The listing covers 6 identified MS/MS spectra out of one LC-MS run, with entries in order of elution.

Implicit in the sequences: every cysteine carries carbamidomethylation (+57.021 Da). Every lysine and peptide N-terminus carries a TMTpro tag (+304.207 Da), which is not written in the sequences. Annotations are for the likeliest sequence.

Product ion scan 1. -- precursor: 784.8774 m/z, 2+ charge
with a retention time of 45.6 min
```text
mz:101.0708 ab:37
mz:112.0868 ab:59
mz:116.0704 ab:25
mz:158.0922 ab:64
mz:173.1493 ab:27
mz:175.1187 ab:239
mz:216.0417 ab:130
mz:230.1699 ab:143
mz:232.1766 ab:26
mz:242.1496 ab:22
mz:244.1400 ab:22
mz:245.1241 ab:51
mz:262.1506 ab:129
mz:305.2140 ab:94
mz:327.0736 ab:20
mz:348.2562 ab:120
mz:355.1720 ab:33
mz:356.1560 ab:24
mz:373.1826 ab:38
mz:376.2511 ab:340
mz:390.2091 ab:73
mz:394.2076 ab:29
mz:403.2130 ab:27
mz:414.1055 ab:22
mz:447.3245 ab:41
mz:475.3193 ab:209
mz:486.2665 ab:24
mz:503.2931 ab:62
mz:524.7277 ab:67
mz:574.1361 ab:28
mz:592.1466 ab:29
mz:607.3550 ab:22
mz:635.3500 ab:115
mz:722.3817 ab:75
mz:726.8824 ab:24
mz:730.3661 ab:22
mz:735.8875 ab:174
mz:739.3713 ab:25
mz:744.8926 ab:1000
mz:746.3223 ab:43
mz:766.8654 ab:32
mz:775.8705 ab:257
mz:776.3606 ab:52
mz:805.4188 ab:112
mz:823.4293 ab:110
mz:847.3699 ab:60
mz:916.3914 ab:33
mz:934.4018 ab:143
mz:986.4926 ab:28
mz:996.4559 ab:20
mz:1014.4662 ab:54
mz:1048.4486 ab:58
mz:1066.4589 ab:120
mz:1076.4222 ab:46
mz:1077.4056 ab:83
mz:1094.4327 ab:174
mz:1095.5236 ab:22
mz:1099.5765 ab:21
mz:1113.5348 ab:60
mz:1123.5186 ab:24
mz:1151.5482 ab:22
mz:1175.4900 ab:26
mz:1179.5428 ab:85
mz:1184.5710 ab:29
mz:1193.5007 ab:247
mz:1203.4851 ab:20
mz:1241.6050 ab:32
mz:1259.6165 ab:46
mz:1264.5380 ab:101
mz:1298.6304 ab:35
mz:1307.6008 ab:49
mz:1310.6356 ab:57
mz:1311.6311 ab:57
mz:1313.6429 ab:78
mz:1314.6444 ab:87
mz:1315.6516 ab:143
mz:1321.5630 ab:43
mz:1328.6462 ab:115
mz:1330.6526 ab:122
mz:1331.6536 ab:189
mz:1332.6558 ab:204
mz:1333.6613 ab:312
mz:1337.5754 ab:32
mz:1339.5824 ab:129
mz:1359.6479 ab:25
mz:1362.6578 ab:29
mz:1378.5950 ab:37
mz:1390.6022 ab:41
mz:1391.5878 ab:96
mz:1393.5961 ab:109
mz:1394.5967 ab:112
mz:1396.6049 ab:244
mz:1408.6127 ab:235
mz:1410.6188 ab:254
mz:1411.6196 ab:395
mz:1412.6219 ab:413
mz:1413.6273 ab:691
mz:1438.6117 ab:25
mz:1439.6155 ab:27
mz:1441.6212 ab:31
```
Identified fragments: y1 (175.1187) | y2 (262.1506) | y3 (390.2091) | y4 (503.2931) | y5 (746.3223) | y6 (847.3699) | y7 (934.4018) | y8 (1094.4327) | y9 (1193.5007) | b1 (376.2511) | b2 (475.3193) | b3 (635.3500) | b4 (722.3817) | b5 (823.4293) | b6 (1066.4589) | b7 (1179.5428) | b8 (1307.6008) | y1-NH3 (158.0922) | y2-H2O (244.1400) | y2-NH3 (245.1241) | y3-NH3 (373.1826) | y4-NH3 (486.2665) | y7-H2O (916.3914) | y8-H2O (1076.4222) | y8-NH3 (1077.4056) | y9-H2O (1175.4900) | b5-H2O (805.4188) | b6-H2O (1048.4486) | a1 (348.2562) | a2 (447.3245) | a3 (607.3550) | a7 (1151.5482) | precursor-H3PO4++ (735.8875) | precursor-H2O++ (775.8705) | precursor-NH3++ (776.3606) | int CSTY(ph) (592.1466) | Q immonium (101.0708) | R-NH3 immonium (112.0868) | Y(ph) immonium (216.0417) | intact tag (305.2140)
Peptide matches:
1) AVCSTY(ph)LQSR	99%
Theoretical neutral mass: 1567.7390 Da

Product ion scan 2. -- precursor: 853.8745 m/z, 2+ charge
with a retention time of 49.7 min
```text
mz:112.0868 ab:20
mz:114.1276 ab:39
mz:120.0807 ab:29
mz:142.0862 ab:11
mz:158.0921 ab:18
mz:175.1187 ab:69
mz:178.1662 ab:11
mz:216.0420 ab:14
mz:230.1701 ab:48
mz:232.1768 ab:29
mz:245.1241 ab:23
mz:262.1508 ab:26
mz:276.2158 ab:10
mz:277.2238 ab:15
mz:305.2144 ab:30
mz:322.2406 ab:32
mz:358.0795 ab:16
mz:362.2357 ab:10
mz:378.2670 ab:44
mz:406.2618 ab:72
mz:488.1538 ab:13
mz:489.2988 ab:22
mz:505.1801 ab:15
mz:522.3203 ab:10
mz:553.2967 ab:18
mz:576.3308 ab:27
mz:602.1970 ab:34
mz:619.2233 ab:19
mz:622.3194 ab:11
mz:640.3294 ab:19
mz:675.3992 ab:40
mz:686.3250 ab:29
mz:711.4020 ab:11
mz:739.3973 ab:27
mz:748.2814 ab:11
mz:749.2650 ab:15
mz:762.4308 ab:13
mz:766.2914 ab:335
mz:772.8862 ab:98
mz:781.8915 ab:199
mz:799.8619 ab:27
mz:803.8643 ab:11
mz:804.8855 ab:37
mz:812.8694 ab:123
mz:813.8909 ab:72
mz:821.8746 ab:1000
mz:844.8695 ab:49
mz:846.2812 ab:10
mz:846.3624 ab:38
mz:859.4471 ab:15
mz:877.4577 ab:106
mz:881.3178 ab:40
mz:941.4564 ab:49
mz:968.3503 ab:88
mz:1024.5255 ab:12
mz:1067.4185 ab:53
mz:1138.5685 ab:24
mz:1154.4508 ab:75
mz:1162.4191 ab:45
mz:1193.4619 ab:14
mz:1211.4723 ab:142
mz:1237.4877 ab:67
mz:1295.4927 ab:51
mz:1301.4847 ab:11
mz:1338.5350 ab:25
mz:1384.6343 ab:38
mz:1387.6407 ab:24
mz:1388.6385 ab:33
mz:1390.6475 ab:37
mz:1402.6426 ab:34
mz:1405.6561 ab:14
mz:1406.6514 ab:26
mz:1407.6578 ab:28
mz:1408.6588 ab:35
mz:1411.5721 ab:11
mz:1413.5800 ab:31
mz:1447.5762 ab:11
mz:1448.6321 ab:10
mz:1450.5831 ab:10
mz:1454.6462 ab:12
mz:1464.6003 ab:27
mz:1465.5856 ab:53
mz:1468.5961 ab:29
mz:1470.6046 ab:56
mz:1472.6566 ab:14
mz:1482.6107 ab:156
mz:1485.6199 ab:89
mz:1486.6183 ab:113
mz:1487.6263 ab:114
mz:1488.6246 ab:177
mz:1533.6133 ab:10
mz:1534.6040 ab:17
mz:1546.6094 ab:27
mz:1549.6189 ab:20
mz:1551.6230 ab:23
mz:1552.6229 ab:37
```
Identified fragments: y1 (175.1187) | y2 (262.1508) | y3 (505.1801) | y4 (619.2233) | y5 (766.2914) | y6 (881.3178) | y7 (968.3503) | y8 (1067.4185) | y9 (1154.4508) | y10 (1301.4847) | b1 (406.2618) | b2 (553.2967) | b3 (640.3294) | b4 (739.3973) | b6 (941.4564) | y1-NH3 (158.0921) | y2-NH3 (245.1241) | y3-NH3 (488.1538) | y4-NH3 (602.1970) | y5-H2O (748.2814) | y5-NH3 (749.2650) | y10-CH4SO (1237.4877) | b2-CH4SO (489.2988) | b3-CH4SO (576.3308) | b3-H2O (622.3194) | b4-CH4SO (675.3992) | b5-CH4SO (762.4308) | b6-CH4SO (877.4577) | b7-CH4SO (1024.5255) | b8-CH4SO (1138.5685) | a1 (378.2670) | a4 (711.4020) | precursor-H3PO4++ (804.8855) | precursor-CH4SO++ (821.8746) | precursor-H2O++ (844.8695) | R-NH3 immonium (112.0868) | F immonium (120.0807) | Y(ph) immonium (216.0420) | intact tag (305.2144)
Peptide matches:
1) TM(ox)SVSDFNY(ph)SR	99%
Theoretical neutral mass: 1705.7343 Da

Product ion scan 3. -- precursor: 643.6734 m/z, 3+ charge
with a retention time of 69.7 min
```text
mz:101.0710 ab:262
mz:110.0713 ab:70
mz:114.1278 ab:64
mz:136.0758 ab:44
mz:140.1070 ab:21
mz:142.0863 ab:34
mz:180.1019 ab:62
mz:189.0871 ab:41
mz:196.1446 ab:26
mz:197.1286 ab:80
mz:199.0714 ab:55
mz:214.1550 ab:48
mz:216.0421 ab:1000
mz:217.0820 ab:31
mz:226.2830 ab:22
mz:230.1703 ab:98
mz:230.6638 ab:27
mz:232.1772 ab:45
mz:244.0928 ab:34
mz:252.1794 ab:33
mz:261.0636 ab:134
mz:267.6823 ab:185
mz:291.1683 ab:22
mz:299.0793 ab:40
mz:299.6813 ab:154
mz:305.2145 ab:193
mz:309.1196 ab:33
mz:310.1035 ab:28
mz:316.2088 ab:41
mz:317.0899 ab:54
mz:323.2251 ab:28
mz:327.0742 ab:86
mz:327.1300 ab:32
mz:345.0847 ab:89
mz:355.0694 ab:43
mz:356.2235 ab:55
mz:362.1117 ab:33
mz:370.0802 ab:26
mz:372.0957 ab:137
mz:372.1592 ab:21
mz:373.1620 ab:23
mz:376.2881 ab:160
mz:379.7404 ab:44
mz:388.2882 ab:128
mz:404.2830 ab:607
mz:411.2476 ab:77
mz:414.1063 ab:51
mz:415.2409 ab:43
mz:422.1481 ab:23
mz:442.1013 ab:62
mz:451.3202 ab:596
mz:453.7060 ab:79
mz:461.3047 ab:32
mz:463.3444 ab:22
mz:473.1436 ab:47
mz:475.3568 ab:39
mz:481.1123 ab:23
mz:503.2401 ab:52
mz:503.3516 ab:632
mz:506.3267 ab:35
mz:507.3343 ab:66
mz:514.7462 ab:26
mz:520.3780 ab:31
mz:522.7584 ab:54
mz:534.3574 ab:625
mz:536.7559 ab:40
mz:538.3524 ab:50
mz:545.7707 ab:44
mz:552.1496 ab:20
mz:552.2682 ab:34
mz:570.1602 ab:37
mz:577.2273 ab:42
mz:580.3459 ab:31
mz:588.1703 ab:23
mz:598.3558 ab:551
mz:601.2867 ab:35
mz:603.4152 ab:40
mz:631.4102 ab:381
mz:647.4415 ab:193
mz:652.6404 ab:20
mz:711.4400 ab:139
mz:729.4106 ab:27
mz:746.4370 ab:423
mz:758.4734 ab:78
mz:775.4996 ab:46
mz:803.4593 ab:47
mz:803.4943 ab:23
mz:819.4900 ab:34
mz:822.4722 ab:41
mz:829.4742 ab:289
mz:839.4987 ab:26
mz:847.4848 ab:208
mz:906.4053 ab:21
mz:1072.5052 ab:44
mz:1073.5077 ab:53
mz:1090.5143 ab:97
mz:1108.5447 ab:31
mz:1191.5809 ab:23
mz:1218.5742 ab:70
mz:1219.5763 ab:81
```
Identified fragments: y1 (451.3202) | y2 (598.3558) | y2++ (299.6813) | y3 (711.4400) | y3++ (356.2235) | y4 (839.4987) | b1 (404.2830) | b2 (503.3516) | b3 (631.4102) | b4 (746.4370) | b5 (847.4848) | b6 (1090.5143) | b7 (1218.5742) | y2-CH4SO (534.3574) | y2-H2O (580.3459) | y2-CH4SO++ (267.6823) | y2-NH3++ (291.1683) | y3-CH4SO (647.4415) | y4-CH4SO (775.4996) | y4-NH3 (822.4722) | b4-NH3 (729.4106) | b5-H2O (829.4742) | b6-H2O (1072.5052) | a1 (376.2881) | a2 (475.3568) | a3 (603.4152) | a5 (819.4900) | int DT-CO (189.0871) | int DT-H2O (199.0714) | int DT (217.0820) | int QD (244.0928) | int TY(ph)-CO (317.0899) | int TY(ph)-H2O (327.0742) | int TY(ph) (345.0847) | int Y(ph)Q (372.0957) | int TY(ph)Q (473.1436) | int QDTY(ph) (588.1703) | Q immonium (101.0710) | Y immonium (136.0758) | Y(ph) immonium (216.0421) | intact tag (305.2145) | b6-H2O M+1 (1073.5077) | b7 M+1 (1219.5763)
Peptide matches:
1) VVQDTY(ph)QIM(ox)K	99%
Theoretical neutral mass: 1927.9975 Da

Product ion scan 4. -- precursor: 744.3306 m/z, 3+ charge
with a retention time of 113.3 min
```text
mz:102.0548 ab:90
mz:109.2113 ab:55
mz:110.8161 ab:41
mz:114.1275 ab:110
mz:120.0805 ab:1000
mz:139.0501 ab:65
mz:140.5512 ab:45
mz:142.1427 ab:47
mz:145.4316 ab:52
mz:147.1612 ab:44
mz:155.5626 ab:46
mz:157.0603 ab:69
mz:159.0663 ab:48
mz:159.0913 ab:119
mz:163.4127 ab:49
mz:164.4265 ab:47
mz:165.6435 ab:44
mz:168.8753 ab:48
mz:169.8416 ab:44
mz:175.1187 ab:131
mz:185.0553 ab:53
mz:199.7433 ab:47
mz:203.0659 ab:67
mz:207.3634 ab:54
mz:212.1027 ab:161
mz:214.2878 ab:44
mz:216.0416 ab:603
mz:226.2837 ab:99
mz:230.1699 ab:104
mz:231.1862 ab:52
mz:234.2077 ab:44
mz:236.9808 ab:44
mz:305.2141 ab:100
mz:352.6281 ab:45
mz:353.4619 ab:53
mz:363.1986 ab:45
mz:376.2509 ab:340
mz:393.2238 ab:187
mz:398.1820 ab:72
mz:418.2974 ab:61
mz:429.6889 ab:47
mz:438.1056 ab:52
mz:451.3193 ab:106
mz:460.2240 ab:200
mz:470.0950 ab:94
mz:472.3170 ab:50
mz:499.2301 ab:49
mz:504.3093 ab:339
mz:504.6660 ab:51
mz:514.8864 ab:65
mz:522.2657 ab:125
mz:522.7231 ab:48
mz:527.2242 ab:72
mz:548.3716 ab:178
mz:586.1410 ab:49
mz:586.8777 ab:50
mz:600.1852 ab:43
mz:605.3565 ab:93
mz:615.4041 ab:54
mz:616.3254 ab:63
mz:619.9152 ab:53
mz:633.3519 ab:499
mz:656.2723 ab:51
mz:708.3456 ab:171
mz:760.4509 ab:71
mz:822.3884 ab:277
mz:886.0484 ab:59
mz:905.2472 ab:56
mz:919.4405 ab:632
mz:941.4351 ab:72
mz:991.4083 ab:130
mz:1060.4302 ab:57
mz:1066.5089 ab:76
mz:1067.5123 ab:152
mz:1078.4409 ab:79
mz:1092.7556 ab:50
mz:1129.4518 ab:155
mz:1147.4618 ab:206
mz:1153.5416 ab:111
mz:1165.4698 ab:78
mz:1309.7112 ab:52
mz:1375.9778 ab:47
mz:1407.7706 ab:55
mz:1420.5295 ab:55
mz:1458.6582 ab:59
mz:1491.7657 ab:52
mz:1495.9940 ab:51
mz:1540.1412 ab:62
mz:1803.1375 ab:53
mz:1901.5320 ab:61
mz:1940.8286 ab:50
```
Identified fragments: y1 (175.1187) | y3 (393.2238) | y4 (522.2657) | y5 (708.3456) | y6 (822.3884) | y7 (919.4405) | y7++ (460.2240) | y8 (1066.5089) | y9 (1153.5416) | b1 (376.2509) | b2 (504.3093) | b3 (633.3519) | b5 (991.4083) | b6 (1078.4409) | b7 (1165.4698) | b3-NH3 (616.3254) | b6-H2O (1060.4302) | b7-H2O (1147.4618) | a3 (605.3565) | int DS-H2O (185.0553) | int DS (203.0659) | int PN (212.1027) | int PNW (398.1820) | int PNWE (527.2242) | E immonium (102.0548) | F immonium (120.0805) | W immonium (159.0913) | Y(ph) immonium (216.0416) | intact tag (305.2141)
Peptide matches:
1) AQEY(ph)DSSFPNWEFAR	99%
Theoretical neutral mass: 2229.9693 Da

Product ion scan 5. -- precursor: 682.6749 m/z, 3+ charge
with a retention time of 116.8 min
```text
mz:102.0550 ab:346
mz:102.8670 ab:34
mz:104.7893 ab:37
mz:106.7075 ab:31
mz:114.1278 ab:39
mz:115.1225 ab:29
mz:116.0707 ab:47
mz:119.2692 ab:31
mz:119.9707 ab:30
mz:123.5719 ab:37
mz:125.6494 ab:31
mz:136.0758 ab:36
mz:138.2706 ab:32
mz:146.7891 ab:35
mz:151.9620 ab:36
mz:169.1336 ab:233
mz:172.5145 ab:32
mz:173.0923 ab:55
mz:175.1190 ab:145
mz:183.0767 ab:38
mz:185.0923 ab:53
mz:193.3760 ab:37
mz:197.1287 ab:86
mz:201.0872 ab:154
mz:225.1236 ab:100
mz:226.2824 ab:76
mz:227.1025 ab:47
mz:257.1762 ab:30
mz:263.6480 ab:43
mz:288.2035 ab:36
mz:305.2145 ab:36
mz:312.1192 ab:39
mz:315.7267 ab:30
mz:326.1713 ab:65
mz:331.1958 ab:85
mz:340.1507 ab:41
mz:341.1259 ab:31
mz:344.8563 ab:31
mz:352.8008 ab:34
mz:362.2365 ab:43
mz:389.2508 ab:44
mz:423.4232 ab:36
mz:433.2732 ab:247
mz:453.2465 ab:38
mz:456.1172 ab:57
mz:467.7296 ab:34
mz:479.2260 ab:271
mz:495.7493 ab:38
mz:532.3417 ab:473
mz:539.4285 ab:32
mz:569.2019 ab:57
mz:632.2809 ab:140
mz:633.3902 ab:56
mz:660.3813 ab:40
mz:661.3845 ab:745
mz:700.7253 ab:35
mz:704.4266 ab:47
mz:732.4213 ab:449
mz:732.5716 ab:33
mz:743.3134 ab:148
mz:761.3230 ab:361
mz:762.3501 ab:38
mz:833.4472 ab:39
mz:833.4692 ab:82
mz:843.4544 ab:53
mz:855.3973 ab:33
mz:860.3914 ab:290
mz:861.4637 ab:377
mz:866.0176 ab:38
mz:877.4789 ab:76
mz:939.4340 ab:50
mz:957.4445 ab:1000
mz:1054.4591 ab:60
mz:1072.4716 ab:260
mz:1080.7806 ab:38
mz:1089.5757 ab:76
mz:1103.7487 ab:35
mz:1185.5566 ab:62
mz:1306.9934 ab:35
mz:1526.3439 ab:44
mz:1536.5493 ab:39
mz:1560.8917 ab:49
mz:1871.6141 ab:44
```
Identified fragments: y1 (175.1190) | y2 (288.2035) | y3 (389.2508) | y4 (632.2809) | y5 (761.3230) | y6 (860.3914) | y7 (957.4445) | y7++ (479.2260) | y8 (1072.4716) | y9 (1185.5566) | b1 (362.2365) | b2 (433.2732) | b3 (532.3417) | b4 (661.3845) | b5 (732.4213) | b6 (861.4637) | b8 (1089.5757) | y5-H2O (743.3134) | y7-H2O (939.4340) | y8-H2O (1054.4591) | b6-H2O (843.4544) | a4 (633.3902) | a5 (704.4266) | a6 (833.4692) | int PV-CO (169.1336) | int EA-CO (173.0923) | int EA-H2O (183.0767) | int PV (197.1287) | int EA (201.0872) | int LDP (326.1713) | int PVEY(ph) (569.2019) | E immonium (102.0550) | Y immonium (136.0758) | intact tag (305.2145)
Peptide matches:
1) GAVEAELDPVEY(ph)TLR	99%
Theoretical neutral mass: 2045.0043 Da

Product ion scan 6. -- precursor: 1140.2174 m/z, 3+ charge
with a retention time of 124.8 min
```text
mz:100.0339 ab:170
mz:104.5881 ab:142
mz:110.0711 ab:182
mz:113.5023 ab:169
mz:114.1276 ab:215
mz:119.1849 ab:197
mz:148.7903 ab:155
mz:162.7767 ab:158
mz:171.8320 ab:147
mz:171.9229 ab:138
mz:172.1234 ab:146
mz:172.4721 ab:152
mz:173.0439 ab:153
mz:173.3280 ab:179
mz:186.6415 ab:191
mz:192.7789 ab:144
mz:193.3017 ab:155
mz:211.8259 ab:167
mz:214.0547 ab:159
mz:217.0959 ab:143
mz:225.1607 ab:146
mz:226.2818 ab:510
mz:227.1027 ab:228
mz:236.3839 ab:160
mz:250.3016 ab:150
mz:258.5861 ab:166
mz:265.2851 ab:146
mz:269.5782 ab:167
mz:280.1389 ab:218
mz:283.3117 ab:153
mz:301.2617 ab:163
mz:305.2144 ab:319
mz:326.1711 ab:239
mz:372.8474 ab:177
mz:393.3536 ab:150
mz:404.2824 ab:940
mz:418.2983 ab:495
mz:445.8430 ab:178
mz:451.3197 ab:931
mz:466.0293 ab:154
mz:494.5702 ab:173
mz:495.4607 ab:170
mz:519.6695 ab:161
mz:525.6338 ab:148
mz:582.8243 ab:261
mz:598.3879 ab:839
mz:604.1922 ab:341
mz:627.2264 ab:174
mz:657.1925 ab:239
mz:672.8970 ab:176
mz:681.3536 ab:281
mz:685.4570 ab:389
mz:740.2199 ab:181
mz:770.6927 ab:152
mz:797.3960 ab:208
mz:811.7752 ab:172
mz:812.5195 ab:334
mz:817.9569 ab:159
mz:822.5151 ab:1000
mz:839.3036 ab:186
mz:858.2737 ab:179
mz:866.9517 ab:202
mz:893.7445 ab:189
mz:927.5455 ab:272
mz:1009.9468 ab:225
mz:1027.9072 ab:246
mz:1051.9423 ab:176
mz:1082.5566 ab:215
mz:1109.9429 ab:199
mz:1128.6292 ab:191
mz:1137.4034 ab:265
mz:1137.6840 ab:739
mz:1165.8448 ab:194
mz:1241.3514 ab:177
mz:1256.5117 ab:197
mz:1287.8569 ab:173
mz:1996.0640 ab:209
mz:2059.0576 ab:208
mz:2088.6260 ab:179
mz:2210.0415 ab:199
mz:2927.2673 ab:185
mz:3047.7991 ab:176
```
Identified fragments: y1 (451.3197) | y2 (598.3879) | y4 (812.5195) | y5 (927.5455) | y7 (1137.6840) | b1 (404.2824) | b4 (685.4570) | b5 (822.5151) | int PID (326.1711) | int PEDM(ox)D (604.1922) | int PSDNY(ph) (657.1925) | H immonium (110.0711) | intact tag (305.2144)
Peptide matches:
1) VPLAHPEDM(ox)DPSDNY(ph)AEPIDTIFK	85%
2) VPLAHPEDM(ox)DPS(ph)DNYAEPIDTIFK	5%
The fragments leave the site open.
Theoretical neutral mass: 3417.6337 Da

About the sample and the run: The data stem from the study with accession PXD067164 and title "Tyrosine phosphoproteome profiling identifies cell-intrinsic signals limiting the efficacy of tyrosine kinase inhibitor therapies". The origin of the sample is Homo sapiens. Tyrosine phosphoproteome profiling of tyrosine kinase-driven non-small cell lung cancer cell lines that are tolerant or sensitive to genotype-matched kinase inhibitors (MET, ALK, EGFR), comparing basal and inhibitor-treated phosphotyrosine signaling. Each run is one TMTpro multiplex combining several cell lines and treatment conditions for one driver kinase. Recorded for this sample: material: cultured cancer cells; medium: RPMI-1640 with 10% FBS; extract: phosphotyrosine peptide immunoprecipitation then Fe-NTA enrichment. The proteins had been digested by trypsin. MS instrument: Orbitrap Exploris 480 | fragmentation: HCD.